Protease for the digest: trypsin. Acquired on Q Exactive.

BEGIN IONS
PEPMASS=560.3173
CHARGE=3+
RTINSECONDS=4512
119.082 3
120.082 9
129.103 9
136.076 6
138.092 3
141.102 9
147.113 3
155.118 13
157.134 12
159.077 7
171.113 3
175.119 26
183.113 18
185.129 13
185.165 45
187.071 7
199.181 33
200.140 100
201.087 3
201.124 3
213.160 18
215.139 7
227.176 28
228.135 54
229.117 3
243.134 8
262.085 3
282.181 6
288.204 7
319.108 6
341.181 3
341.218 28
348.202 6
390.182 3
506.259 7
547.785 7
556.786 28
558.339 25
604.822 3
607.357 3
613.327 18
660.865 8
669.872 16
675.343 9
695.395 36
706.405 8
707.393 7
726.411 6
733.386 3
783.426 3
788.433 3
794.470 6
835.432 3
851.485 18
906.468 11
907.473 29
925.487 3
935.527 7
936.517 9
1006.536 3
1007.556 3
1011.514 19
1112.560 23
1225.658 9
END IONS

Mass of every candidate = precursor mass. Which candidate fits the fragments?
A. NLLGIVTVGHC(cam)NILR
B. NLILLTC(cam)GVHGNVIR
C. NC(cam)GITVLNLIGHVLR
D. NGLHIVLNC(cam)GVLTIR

B (NLILLTC(cam)GVHGNVIR). Counting the matched b and y ions gives 6 for A, 17 for B, 2 for C and 2 for D.

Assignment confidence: confident, 99%
Explained peaks: 175.119 = y1, 288.204 = y2, 558.339 = y5, 695.395 = y6, 348.202 = y6²⁺, 794.470 = y7, 851.485 = y8, 1011.514 = y9, 506.259 = y9²⁺, 1112.560 = y10, 556.786 = y10²⁺, 1225.658 = y11, 613.327 = y11²⁺, 669.872 = y12²⁺, 726.411 = y13²⁺, 228.135 = b2, 341.218 = b3, 547.785 = y10-H2O²⁺, 660.865 = y12-H2O²⁺, 200.140 = a2, 185.165 = int VI-CO, 199.181 = int LI-CO, 213.160 = int VI, 215.139 = int LT, 227.176 = int LI, 262.085 = int TC(cam), 319.108 = int TC(cam)G